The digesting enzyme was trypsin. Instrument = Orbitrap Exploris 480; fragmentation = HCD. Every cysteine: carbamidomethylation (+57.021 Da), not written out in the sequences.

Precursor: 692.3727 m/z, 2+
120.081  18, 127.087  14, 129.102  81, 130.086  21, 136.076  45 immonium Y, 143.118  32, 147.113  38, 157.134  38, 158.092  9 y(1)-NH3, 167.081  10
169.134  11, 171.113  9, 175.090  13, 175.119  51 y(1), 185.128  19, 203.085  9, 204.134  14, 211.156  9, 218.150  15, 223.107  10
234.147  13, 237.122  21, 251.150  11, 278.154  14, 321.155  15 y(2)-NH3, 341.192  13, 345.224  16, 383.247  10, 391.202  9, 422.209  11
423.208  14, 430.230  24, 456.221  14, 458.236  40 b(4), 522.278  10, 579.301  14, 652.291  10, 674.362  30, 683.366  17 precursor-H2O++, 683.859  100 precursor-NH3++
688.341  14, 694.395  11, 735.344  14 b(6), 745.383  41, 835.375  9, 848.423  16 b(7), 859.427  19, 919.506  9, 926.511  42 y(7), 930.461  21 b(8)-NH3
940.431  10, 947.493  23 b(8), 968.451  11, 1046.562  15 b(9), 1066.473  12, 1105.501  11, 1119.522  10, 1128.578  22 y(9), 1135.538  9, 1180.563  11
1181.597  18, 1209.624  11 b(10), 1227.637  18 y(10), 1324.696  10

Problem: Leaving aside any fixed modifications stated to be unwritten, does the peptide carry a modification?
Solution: None to report.

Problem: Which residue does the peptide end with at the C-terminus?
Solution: R, that is, arginine.

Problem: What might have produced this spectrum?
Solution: RVSDNYLVVYR
P(correct): 0.99